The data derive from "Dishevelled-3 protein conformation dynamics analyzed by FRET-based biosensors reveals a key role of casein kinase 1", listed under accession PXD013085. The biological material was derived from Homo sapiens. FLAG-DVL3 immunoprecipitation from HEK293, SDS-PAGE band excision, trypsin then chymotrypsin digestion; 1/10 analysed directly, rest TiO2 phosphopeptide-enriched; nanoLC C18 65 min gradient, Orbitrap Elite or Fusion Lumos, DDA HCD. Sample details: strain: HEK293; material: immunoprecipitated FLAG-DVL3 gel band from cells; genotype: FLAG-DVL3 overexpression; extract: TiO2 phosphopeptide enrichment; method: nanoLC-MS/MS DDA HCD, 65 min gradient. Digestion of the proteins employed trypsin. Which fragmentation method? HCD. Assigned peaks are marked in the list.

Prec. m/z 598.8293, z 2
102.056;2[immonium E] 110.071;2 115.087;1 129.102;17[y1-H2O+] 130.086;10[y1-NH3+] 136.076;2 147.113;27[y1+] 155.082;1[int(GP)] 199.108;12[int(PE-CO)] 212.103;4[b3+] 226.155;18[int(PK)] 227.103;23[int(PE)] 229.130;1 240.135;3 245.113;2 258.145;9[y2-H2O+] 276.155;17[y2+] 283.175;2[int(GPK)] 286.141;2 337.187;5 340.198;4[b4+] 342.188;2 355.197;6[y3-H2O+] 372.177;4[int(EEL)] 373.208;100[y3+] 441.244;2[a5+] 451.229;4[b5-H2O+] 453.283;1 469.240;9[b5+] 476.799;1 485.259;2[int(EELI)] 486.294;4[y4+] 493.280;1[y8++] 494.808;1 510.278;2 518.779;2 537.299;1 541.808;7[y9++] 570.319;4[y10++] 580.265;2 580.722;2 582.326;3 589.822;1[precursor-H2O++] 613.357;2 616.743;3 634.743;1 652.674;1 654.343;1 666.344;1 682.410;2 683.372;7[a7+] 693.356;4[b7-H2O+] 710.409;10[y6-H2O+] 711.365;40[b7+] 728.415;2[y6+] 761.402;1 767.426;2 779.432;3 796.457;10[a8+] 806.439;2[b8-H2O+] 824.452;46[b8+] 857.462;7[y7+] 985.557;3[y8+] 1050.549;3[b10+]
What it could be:
1. GGPKEELIPEK (0.99)
Chemical formula: C53H89N13O18; Monoisotopic mass: 1195.6449 Da; Precursor error: -0.7 ppm; Share of listed intensity explained: 89%; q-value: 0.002; Protein match: N-alpha-acetyltransferase 15, NatA auxiliary subunit (NAA15, Q9BXJ9); Protein positions: 636-646; Organism: Homo sapiens; Peptide ends: one end was not made by the enzyme; Stretches of unproven order: E6-L7